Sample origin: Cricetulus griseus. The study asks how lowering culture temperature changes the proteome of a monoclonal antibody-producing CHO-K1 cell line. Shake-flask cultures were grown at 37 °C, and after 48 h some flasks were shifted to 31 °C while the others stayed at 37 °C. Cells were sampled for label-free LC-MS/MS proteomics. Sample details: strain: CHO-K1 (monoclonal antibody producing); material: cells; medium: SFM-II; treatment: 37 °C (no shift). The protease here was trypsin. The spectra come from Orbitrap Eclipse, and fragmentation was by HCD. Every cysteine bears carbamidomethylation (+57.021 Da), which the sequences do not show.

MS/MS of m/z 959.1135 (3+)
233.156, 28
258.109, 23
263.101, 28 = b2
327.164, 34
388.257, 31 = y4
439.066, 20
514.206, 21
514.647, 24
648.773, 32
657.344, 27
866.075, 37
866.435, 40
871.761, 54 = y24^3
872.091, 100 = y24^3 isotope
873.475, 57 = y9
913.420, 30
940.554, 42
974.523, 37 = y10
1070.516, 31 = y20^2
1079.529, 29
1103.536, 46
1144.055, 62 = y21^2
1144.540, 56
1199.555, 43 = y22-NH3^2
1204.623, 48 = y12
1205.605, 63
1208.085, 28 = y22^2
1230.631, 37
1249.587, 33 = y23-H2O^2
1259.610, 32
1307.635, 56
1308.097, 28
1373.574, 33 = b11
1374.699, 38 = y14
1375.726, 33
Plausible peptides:
- FDPTQFQDCIVQGLTETGADLEAVAK with a sodium ion in place of a proton (+21.982 Da); the site is not settled 40%
- another sequence or form 60%